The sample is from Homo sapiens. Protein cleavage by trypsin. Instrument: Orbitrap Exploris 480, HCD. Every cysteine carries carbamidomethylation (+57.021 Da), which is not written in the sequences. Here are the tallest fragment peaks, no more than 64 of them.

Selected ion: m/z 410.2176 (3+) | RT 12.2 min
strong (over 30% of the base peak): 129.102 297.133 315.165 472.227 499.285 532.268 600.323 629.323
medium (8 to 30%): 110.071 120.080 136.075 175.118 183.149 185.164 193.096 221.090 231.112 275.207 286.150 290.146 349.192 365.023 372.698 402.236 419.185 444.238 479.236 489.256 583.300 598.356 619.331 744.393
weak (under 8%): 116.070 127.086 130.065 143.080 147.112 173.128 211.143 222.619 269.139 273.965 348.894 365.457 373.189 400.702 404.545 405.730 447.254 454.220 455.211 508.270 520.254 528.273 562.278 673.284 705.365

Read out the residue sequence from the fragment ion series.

A precursor at m/z 410.2176 with charge 3+ means a neutral mass of 1227.631 Da.

For the y series, read from the C-terminus and start from water plus a proton (19.018):
y1 175.118: +156.100 = R
y2 290.146: +115.028 = D
y3 419.185: +129.039 = E
y4 532.268: +113.083 = L/I
y5 629.323: +97.055 = P
MH+ exceeds the last y ion by 599.32, corresponding to residues left unassigned

Starting from a proton (1.007), the b series reads from the N-terminus:
b2 286.150: +285.143 = a gap, perhaps E + R, or V + W
b3 472.227: +186.077 = W
b4 600.323: +128.096 = K

These singly charged ions give only part of the sequence: [gap 285.143]WKPLEDR. L stands for leucine or isoleucine, which have the same mass.

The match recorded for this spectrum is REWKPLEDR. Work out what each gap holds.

285.143: RE, 285.144 by calculation
Calculated mass 1227.636 Da; observed 1227.631 Da.

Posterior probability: 99%
Marked peaks: 175.118: y1, 183.149: PL-CO internal, 211.143: PL internal, 286.150: b2, 290.146: y2, 315.165: y5²⁺, 349.192: b5²⁺, 404.545: prec-NH3³⁺, 405.730: b6²⁺, 419.185: y3, 444.238: a3, 454.220: b3-H2O, 455.211: PLED internal, 472.227: b3, 532.268: y4, 583.300: b4-NH3, 600.323: b4, 629.323: y5